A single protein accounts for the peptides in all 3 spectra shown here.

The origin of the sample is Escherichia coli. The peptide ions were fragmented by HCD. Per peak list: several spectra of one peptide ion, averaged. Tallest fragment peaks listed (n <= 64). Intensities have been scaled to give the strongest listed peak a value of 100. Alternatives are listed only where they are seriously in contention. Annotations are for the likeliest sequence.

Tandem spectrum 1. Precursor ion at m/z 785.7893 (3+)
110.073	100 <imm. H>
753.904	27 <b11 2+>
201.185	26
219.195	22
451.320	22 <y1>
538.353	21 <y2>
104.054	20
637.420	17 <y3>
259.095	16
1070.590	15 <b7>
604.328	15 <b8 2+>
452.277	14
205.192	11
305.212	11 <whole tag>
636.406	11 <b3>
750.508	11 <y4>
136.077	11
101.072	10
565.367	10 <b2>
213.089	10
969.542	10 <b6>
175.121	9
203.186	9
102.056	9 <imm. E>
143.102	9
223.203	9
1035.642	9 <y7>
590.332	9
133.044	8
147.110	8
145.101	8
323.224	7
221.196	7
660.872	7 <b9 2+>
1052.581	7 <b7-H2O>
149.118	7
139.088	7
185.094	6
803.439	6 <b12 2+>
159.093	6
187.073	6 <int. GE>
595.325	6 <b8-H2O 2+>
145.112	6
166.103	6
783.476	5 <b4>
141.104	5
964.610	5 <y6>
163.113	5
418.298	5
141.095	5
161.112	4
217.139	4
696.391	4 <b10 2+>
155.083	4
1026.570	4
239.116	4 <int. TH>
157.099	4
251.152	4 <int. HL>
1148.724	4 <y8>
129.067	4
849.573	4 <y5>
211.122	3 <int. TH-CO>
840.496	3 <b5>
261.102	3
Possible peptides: {"[+304.2054]-FLAFGETHLADVLVSK[+304.2054]": "99%"}

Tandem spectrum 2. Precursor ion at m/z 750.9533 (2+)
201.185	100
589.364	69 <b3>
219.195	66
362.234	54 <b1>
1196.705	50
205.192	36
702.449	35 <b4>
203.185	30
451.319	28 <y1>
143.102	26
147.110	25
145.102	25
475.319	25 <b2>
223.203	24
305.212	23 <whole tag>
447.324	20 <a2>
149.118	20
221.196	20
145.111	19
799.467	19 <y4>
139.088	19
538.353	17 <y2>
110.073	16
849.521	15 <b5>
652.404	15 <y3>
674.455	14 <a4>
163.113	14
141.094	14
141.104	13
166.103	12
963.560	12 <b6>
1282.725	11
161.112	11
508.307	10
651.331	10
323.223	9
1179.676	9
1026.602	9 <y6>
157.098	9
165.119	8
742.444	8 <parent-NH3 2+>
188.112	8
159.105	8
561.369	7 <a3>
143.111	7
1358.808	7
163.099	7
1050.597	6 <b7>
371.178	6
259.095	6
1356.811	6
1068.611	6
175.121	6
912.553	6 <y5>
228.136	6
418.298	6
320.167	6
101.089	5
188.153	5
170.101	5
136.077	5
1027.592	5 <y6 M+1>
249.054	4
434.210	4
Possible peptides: {"[+304.2054]-GLNIFNSK[+304.2054]": "99%"}

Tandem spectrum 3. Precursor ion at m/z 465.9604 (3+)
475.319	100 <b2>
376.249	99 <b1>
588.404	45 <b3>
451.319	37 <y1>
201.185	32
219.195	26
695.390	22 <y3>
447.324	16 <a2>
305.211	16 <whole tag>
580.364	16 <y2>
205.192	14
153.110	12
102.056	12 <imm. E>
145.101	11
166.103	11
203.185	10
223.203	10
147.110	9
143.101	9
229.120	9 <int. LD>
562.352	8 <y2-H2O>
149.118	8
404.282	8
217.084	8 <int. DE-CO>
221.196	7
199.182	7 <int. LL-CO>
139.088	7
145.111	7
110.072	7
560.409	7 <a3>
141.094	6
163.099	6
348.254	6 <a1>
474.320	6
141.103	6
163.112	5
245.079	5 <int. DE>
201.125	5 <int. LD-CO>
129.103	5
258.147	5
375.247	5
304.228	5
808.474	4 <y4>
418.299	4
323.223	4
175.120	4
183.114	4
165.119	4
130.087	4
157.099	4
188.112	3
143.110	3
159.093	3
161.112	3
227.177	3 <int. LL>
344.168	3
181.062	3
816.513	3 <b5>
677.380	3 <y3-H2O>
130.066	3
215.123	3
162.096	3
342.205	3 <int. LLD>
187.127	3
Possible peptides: {"[+304.2054]-AVLLDEK[+304.2054]": "99%"}

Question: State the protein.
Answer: Aminopeptidase N (pepN, P04825).

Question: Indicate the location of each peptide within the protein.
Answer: GLNIFNSK (267-274), AVLLDEK (601-607), FLAFGETHLADVLVSK (687-702).

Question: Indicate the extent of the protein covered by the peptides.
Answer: covered=31; length=870 residues; coverage=4%